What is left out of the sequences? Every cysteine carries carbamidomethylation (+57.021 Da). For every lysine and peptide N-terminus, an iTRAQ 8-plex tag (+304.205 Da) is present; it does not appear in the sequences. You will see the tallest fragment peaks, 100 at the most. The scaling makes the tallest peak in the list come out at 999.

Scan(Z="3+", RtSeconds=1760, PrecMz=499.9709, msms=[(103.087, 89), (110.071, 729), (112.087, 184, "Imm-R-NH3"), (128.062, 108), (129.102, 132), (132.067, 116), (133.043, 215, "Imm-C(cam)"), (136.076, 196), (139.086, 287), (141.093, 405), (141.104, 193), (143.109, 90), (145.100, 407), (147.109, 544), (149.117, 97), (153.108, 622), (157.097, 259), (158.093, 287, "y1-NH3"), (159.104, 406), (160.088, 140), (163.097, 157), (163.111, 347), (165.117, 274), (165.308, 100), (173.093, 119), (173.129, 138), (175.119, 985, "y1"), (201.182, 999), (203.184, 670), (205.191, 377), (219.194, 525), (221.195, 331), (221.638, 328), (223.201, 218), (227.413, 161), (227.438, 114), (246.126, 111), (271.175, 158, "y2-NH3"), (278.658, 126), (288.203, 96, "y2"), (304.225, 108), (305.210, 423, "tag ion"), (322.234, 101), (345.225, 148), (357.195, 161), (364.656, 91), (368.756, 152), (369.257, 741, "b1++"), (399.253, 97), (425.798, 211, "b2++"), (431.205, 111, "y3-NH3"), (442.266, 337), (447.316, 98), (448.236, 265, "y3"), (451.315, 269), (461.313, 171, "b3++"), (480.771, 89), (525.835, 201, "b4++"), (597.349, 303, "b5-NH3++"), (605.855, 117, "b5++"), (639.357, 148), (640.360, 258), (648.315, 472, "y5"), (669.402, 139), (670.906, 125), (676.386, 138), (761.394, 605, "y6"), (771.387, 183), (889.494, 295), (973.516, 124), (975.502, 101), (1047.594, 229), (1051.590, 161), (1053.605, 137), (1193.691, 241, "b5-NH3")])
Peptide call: KLAECIR (99%)
Mods: only the fixed ones; Elemental formula: C51[13C]14H116N18[15N]2O17S; Theoretical neutral mass: 1496.8958 Da; Precursor mass error: -3.3 ppm; Cleavages seen: 6 of 6; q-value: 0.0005; Neutral mass: 1496.891 Da

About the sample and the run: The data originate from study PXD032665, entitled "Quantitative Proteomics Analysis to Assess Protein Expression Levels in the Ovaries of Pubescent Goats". This sample is of Capra hircus origin. Sample details: strain: Anhui white goat; material: ovary; itraq mix: prepubertal and pubertal ovaries. Proteins were digested with trypsin. Instrument: Q Exactive HF.